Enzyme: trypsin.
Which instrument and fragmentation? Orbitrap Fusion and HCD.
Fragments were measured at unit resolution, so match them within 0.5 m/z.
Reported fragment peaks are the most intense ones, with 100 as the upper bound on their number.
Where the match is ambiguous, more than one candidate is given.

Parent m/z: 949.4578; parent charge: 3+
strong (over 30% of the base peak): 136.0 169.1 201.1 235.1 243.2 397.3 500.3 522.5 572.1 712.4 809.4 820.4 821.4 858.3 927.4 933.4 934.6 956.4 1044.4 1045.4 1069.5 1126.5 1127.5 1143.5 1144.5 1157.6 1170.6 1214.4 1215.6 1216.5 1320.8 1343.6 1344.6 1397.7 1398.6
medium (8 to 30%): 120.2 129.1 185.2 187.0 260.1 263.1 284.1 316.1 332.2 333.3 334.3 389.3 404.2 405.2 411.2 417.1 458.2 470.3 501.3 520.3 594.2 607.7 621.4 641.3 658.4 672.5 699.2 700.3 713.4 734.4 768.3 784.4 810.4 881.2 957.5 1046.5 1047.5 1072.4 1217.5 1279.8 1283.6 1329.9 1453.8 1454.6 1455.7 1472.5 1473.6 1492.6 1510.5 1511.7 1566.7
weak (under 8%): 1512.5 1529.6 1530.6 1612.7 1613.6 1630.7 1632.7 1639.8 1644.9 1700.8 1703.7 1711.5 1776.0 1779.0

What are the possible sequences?
LFDRYYGEVAEEGTFLFPHVADTLG
Confidence in the match: almost certain

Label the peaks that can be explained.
{"809.4": "y8", "1044.4": "b8", "956.4": "y9", "1214.4": "b10", "1143.5": "b9", "1045.4": "b8 13C", "1127.5": "b19-H2O²⁺", "1069.5": "y10", "1215.6": "b10 13C", "1343.6": "b11", "712.4": "y7", "1144.5": "b9 13C", "1126.5": "b9-NH3", "136.0": "imm. Y", "1344.6": "b11 13C", "858.3": "b6", "1320.8": "b23-H2O²⁺", "1329.9": "b23²⁺", "810.4": "y8 13C", "120.2": "imm. F", "957.5": "y9 13C", "405.2": "y4", "713.4": "y7 13C", "672.5": "b11²⁺", "1472.5": "b12", "1473.6": "b12 13C", "458.2": "y5-H2O or b7²⁺", "1613.6": "b14-NH3", "1630.7": "b14", "1529.6": "b13", "1530.6": "b13 13C", "1612.7": "b14-H2O", "1632.7": "y15", "1703.7": "y16"}